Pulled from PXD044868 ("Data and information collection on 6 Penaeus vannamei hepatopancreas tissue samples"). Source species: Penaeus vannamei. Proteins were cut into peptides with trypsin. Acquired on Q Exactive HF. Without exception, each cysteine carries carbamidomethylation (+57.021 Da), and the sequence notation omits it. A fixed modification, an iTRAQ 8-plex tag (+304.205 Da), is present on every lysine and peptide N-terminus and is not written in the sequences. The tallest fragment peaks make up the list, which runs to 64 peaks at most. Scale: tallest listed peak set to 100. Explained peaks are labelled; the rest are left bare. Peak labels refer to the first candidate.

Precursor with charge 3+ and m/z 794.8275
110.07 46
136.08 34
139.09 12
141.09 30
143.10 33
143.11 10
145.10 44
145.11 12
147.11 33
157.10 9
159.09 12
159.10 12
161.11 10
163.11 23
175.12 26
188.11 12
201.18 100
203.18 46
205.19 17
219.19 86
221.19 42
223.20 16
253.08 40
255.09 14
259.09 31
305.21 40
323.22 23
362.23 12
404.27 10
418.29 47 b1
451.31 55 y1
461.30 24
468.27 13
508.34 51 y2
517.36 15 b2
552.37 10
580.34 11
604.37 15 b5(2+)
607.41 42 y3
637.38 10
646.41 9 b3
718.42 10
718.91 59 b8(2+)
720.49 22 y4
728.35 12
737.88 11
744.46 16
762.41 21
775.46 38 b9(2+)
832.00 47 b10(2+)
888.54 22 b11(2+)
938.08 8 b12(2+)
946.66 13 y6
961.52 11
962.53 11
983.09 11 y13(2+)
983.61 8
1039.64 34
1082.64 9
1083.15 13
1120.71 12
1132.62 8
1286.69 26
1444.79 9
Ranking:
1. LVEKEGGDLLIVGK (confidence 0.99)
Monoisotopic mass: 2381.4662 Da; Precursor error: -2.3 ppm; Matched intensity: 29%; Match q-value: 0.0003; Protein match: Electron transfer flavoprotein subunit beta (C7M84_007743, A0A3R7R0B0); Organism: Penaeus vannamei; Precursor neutral mass: 2381.461 Da; Order not shown by the fragments: K4-E5, G6-D8